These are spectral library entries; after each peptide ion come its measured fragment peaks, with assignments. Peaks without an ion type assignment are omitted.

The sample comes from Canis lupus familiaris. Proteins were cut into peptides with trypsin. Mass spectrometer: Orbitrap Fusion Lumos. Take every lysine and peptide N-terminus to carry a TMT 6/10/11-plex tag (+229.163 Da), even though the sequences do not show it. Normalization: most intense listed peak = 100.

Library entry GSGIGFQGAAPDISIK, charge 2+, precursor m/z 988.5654
213.087	12	int(PD)
230.170	100	cleaved tag
287.192	20	b_1
374.226	15	b_2
376.275	98	y_1
413.205	14	int(PDIS)
431.245	54	b_3
489.360	35	y_2
516.335	48	a_4
544.330	47	b_4
576.391	69	y_3
601.350	41	b_5
689.476	54	y_4
720.426	36	a_6
748.420	44	b_6
804.503	14	y_5
848.480	14	a_7
876.480	47	b_7
901.555	97	y_6
933.498	55	b_8
972.593	36	y_7
976.542	31	a_9
1004.536	85	b_9
1047.574	27	a_10
1075.573	71	b_10
1100.650	28	y_9
1211.687	14	y_10-17
1287.657	67	b_12
1432.798	21	y_12
1487.767	14	b_14
Confidence in the match: 99%

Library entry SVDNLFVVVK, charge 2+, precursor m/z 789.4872
120.081	11	imm. F
230.170	100	cleaved tag
317.202	34	b_1
376.277	61	y_1
388.276	11	a_2
416.271	17	b_2
475.345	62	y_2
531.299	70	b_3
574.414	50	y_3
617.349	7	a_4
645.343	65	b_4
673.482	25	y_4
730.432	28	a_5
758.427	60	b_5
820.552	36	y_5
877.501	15	a_6
905.497	91	b_6
933.638	12	y_6
1004.567	67	b_7
1047.682	21	y_7
1103.636	42	b_8
1162.702	10	y_8
1202.706	12	b_9
1261.777	8	y_9
Confidence in the match: 99%

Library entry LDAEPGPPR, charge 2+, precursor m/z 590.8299
175.119	10	y_1
230.170	52	cleaved tag
255.145	10	y_2-17
315.260	13	a_1
343.255	17	b_1
352.198	27	y_3-17
369.225	7	y_3
458.281	44	b_2
506.272	23	y_5-17
523.299	100	y_5
529.319	19	b_3
630.368	23	a_4
658.361	65	b_4
723.380	39	y_7
755.414	11	b_5
794.429	6	b_6-18
812.437	41	b_6
838.406	17	y_8
Confidence in the match: 99%

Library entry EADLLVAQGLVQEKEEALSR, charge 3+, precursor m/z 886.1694
175.119	25	y_1
230.170	34	cleaved tag
331.217	17	a_1
359.212	27	b_1
430.249	11	b_2
446.272	22	y_4
545.278	96	b_3
575.315	11	y_5
658.361	60	b_4
704.361	11	y_6
771.446	100	b_5
794.449	12	y_12^2+
870.513	45	b_6
880.166	10	p-18^3+
941.553	27	b_7
1069.618	14	b_8
1126.633	24	b_9
1173.630	9	y_8-17
1190.647	11	y_8
1318.714	11	y_9
1417.786	21	y_10
1587.890	13	y_12
1786.980	40	y_14
1886.053	33	y_15
2112.230	15	y_17
2298.284	12	y_19
Confidence in the match: 99%

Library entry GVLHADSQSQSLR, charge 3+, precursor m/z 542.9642
110.071	47	imm. H
175.119	15	y_1
198.088	4	int(SQ-18)
216.098	5	int(SQ)
230.170	19	cleaved tag
354.224	7	b_5^2+
358.265	12	a_2
386.260	43	b_2
455.254	6	b_7^2+
471.350	11	a_3
499.345	100	b_3
519.285	5	b_8^2+
564.776	7	y_10^2+
590.327	17	y_5
636.403	36	b_4
701.358	6	y_6-17
718.386	10	y_6
805.418	28	y_7
822.468	19	b_6
920.446	32	y_8
973.469	4	y_9-18
991.482	24	y_9
Confidence in the match: 99%

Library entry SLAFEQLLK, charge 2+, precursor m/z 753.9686
230.170	100	cleaved tag
289.207	15	a_1
317.202	50	b_1
376.276	71	y_1
402.293	16	a_2
430.287	51	b_2
473.330	12	a_3
489.361	49	y_2
501.324	65	b_3
602.445	20	y_3
620.401	9	a_4
648.393	44	b_4
712.492	12	y_4-18
730.503	29	y_4
744.964	18	p-18^2+
777.436	40	b_5
859.549	22	y_5
877.499	15	a_6
905.496	79	b_6
1006.613	24	y_6
1018.580	37	b_7
1077.658	14	y_7
1131.668	22	b_8
1190.745	15	y_8
Confidence in the match: 99%